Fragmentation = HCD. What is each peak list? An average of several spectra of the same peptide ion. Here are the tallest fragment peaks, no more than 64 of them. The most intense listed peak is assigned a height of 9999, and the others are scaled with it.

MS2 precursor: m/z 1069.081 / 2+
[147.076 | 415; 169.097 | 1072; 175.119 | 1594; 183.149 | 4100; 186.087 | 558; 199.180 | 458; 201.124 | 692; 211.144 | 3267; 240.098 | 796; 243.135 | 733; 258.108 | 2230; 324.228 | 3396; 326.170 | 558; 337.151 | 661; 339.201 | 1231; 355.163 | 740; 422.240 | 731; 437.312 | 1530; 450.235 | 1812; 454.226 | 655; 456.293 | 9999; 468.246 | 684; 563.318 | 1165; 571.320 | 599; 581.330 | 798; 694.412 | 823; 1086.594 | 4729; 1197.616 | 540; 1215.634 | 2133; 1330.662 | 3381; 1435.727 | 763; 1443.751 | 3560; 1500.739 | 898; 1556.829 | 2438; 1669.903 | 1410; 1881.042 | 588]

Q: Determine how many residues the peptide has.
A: 19 residues in total.

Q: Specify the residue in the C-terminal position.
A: Arginine, written R.

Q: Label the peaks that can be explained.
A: 175.12 = y1 +R, 456.29 = y4 +PAL, 571.32 = y5 +D, 1086.59 = y10, 1215.63 = y11 +E, 1330.66 = y12 +D, 1443.75 = y13 +L, 1556.83 = y14 +L, 1669.90 = y15 +L, 258.11 = b2 +EQ, 355.16 = b3 +P, 468.25 = b4 +I, 581.33 = b5 +L, 694.41 = b6 +L, 1197.62 = y11-H2O, 240.10 = b2-H2O, 337.15 = b3-H2O, 450.24 = b4-H2O, 563.32 = b5-H2O, 169.10 = PA internal, 183.15 = PI-CO internal, 211.14 = PI internal, 324.23 = PIL internal, 326.17 = LDP internal, 339.20 = QPI internal, 437.31 = PILL internal

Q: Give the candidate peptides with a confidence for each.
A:
- EQPILLLDEPFSALDPALR 99%

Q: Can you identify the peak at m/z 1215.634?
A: m/z 1215.634: y11, the last 11 residues (EPFSALDPALR), charge 1+.

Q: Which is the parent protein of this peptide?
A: Thiamine import ATP-binding protein ThiQ (thiQ, P31548), residues 147 to 165.